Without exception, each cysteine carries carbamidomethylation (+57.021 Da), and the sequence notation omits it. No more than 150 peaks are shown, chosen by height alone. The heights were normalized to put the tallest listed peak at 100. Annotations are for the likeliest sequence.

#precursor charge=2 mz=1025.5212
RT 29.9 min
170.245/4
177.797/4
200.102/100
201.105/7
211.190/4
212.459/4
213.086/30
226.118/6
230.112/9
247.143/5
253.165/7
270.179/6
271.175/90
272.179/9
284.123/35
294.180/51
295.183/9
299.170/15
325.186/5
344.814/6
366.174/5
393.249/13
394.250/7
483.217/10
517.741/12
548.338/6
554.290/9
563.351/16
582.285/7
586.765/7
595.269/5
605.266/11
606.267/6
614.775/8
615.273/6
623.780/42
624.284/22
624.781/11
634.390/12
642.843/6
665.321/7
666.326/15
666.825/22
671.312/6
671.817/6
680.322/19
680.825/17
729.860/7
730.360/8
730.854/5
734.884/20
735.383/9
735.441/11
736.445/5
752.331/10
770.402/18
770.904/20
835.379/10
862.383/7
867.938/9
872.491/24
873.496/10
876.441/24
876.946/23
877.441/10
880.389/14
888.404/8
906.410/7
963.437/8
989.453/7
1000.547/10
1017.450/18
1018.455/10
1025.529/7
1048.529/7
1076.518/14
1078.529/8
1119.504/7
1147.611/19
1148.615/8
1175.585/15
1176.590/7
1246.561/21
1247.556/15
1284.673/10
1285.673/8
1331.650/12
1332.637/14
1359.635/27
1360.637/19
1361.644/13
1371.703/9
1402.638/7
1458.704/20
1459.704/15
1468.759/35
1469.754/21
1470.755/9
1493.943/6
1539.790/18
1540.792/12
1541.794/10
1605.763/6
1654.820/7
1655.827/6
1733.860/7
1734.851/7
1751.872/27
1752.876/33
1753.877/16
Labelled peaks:
* 200.102 = b3+
* 201.105 = b3+ iso1
* 230.112 = int(TAG)
* 270.179 = int(GLV)
* 271.175 = a4+
* 272.179 = a4+ iso1
* 284.123 = int(PDA)
* 294.180 = y2+
* 295.183 = y2+ iso1
* 299.170 = b4+
* 325.186 = int(AGVP)
* 393.249 = y3+
* 394.250 = y3+ iso1
* 554.290 = a7+
* 563.351 = y5+
* 582.285 = b7+
* 605.266 = int(PDAPSH)
* 606.267 = int(PDAPSH) iso1
* 634.390 = y6+
* 642.843 = y11++
* 734.884 = y13++
* 735.383 = y13++ iso1
* 735.441 = y7+
* 736.445 = y7+ iso1
* 770.402 = y14++
* 770.904 = y14++ iso1
* 867.938 = y16-NH3++
* 872.491 = y8+
* 873.496 = y8+ iso1
* 876.441 = y16++
* 876.946 = y16++ iso1
* 877.441 = y16++ iso2
* 1000.547 = y9+
* 1025.529 = prec++
* 1147.611 = y10+
* 1148.615 = y10+ iso1
* 1284.673 = y11+
* 1285.673 = y11+ iso1
* 1371.703 = y12+
* 1468.759 = y13+
* 1469.754 = y13+ iso1
* 1470.755 = y13+ iso2
* 1539.790 = y14+
* 1540.792 = y14+ iso1
* 1541.794 = y14+ iso2
* 1654.820 = y15+
* 1655.827 = y15+ iso1
* 1733.860 = y16-H2O+
* 1734.851 = y16-H2O+ iso1
* 1751.872 = y16+
* 1752.876 = y16+ iso1
* 1753.877 = y16+ iso2
Interpretation: AAGVPDAPSHFQHTAGLVFK - 99%
PTMs: none
Matched intensity: 58%
Cleavages seen: 15 of 19
Species: Flavobacterium johnsoniae
Termini: one end was not made by the enzyme

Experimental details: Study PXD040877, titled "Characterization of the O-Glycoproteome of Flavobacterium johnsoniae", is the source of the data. Origin (species): Flavobacterium johnsoniae UW101. Enzyme used for proteolysis: trypsin. Mass spectrometer used: Orbitrap Fusion Lumos.